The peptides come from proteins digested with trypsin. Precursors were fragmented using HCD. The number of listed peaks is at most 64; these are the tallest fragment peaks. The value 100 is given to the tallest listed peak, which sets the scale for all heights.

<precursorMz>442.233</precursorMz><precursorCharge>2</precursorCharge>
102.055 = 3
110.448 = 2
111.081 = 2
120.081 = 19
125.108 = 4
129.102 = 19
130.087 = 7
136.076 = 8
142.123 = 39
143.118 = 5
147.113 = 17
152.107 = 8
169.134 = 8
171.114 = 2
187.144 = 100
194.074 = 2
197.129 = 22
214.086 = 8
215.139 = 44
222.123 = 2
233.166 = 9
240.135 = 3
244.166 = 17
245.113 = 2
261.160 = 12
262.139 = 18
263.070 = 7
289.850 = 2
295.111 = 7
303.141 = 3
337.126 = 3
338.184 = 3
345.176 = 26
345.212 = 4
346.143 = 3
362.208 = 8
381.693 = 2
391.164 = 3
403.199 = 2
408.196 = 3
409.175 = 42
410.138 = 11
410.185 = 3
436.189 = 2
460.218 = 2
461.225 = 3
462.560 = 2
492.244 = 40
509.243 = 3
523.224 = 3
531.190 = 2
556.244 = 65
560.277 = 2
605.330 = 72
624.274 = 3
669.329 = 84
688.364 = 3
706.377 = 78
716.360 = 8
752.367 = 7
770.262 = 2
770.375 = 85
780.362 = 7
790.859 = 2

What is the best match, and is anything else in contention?
ITLFM[Oxidation]DK, probability 99%

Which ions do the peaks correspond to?
| m/z | ion |
|---|---|
| 187.144 | a2+ |
| 770.375 | y6+ |
| 669.329 | y5+ |
| 706.377 | y6-CH4SO+ |
| 605.330 | y5-CH4SO+ |
| 556.244 | y4+ |
| 215.139 | b2+ |
| 409.175 | y3+ |
| 492.244 | y4-CH4SO+ |
| 345.176 | y3-CH4SO+ |
| 197.129 | b2-H2O+ |
| 120.081 | Imm-F |
| 129.102 | y1-H2O+ |
| 262.139 | y2+ |
| 147.113 | y1+ |
| 261.160 | internal LF |
| 410.138 | internal FM[Oxidation]D |
| 233.166 | internal LF-CO |
| 362.208 | internal TLF |
| 295.111 | internal FM[Oxidation] |
| 130.087 | y1-NH3+ |
| 263.070 | internal M[Oxidation]D |
| 752.367 | y6-H2O+ |
| 523.224 | internal LFM[Oxidation]D |
| 509.243 | internal TLFM[Oxidation] |
| 391.164 | y3-H2O+ |
| 408.196 | internal LFM[Oxidation] |
| 245.113 | y2-NH3+ |

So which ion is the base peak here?
m/z 187.144 corresponds to a2+, i.e. the first 2 residues (IT), charge 1+, minus CO.

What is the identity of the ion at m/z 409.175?
m/z 409.175: y3+, the last 3 residues (MDK), charge 1+.

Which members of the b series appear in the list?
b2.

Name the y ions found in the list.
y1, y2, y3, y4, y5 and y6.